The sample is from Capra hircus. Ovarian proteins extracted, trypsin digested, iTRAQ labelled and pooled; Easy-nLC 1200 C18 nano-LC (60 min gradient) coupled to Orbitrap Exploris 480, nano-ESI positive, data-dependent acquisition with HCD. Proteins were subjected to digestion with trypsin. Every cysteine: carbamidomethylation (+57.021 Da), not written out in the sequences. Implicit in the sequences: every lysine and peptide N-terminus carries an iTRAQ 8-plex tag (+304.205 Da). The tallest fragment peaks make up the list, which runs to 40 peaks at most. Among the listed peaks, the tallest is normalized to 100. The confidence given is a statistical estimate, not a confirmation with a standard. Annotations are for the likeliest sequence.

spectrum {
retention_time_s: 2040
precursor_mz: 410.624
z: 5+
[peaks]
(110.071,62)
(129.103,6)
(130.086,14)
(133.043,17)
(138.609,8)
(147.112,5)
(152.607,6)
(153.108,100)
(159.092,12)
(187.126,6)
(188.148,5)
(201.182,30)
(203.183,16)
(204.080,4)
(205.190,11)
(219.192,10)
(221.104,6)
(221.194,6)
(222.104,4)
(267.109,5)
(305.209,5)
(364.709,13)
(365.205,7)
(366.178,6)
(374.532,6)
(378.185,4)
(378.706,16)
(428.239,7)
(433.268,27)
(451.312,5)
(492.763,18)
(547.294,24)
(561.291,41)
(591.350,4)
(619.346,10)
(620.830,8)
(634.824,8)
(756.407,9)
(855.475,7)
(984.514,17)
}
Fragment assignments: imm. H = 110.071, imm. C(cam) = 133.043, imm. W = 159.092, int EH = 267.109, cleaved tag = 305.209, b6³⁺ = 374.532, b3²⁺ = 378.706, b4²⁺ = 428.239, b1 = 433.268, y1 = 451.312, b5²⁺ = 492.763, b6²⁺ = 561.291, a2 = 591.350, b2 = 619.346, b7²⁺ = 634.824, b3 = 756.407, b4 = 855.475, b5 = 984.514
Assignment: QWHVEHFVCAK (high, 99%)
Modifications: only the fixed ones; Elemental formula: C80[13C]14H141N25[15N]2O22S; Calculated mass: 2048.0876 Da; Explained intensity: 48%; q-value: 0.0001; Stretches of unproven order: V8-A10